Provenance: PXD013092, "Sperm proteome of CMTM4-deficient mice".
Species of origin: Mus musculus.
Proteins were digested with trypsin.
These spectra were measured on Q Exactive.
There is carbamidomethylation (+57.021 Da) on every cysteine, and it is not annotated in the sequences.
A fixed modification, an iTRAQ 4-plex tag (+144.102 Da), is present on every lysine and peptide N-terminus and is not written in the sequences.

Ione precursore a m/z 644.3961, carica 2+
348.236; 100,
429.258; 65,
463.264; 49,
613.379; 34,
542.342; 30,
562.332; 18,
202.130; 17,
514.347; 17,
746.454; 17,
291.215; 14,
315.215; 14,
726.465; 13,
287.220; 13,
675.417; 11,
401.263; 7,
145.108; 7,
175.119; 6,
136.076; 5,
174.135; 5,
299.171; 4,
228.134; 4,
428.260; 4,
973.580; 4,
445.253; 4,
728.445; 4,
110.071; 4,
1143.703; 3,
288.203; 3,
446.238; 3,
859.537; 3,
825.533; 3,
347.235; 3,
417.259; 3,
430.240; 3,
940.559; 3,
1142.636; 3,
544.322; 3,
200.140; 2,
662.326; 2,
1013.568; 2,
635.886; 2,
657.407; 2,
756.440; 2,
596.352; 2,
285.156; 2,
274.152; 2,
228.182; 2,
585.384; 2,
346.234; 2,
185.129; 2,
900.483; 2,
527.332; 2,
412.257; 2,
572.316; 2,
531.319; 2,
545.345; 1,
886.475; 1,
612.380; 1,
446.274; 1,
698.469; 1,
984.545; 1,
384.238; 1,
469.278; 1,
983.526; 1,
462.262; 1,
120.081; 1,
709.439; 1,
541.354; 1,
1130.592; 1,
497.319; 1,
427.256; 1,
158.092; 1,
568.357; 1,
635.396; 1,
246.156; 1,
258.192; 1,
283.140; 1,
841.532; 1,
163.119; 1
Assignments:
348.236: y2
429.258: b3
463.264: y3
613.379: b5
542.342: b4
562.332: y4
202.130: b1
514.347: a4
746.454: y6
291.215: y1
315.215: b2
726.465: b6
287.220: a2
675.417: y5
401.263: a3
145.108: intact tag
174.135: a1
299.171: internal NIA
228.134: internal IN
973.580: y8
445.253: y3-H2O
446.238: y3-NH3
859.537: y7
825.533: b7
940.559: b8
544.322: y4-H2O
200.140: internal IN-CO
635.886: parent-NH3++
596.352: b5-NH3
585.384: a5
185.129: internal IA
412.257: internal INIA
698.469: a6
709.439: b6-NH3
635.396: parent-H2O++
Sequence: GINIALVN[+0.9840]GK
Est. probability: 99%
Elemental formula: C52[13C]6H102N14[15N]2O16; Explained intensity: 84%; Cleavages seen: 9 of 9; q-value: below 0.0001; Protein match: Protein FAM3C (Fam3c, Q91VU0); Order not fixed by the main ion series: none